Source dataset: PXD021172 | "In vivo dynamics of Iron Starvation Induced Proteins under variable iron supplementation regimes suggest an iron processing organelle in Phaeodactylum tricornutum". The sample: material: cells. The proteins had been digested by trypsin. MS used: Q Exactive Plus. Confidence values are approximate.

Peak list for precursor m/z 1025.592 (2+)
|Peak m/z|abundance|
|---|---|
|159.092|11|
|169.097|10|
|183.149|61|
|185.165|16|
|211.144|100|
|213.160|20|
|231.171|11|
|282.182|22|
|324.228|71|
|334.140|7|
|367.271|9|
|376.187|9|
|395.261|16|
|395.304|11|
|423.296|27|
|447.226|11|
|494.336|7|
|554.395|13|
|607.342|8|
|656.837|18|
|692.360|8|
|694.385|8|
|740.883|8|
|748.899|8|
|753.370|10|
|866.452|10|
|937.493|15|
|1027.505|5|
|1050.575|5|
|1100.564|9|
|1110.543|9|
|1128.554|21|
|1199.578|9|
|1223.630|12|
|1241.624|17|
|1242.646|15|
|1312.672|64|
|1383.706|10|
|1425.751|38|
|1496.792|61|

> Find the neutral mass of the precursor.
Neutral mass: 2049.169 Da; formula: (m/z − 1.00728) × 2.

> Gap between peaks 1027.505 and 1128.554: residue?
The residue mass of threonine (T) is 101.048, which matches the gap of 101.049.

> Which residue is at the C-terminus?
Leucine or isoleucine, written L/I.

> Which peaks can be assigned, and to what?
231.171 y2, 554.395 y5, 376.187 b3, 447.226 b4, 1027.505 b9, 1128.554 b10, 1241.624 b11, 1312.672 b12, 656.837 b12++, 1425.751 b13, 1496.792 b14, 748.899 b14++, 213.160 y2-H2O, 1110.543 b10-H2O, 1223.630 b11-H2O, 282.182 int(LAP), 324.228 int(PLL), 334.140 int(FDA), 423.296 int(PLLV), 159.092 immonium W

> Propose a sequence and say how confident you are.
IFDALGWSHTLALAPLLVL
Assignment confidence: confident, 99%
Runners-up: -

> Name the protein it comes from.
Phosphatidate cytidylyltransferase (PHATRDRAFT_45453, B7FXR3), residues 440 to 458.

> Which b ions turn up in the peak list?
b3, b4, b9, b10, b11, b12, b13 and b14.

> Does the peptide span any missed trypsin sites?
Missed cleavages: none.

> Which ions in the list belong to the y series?
y2 and y5.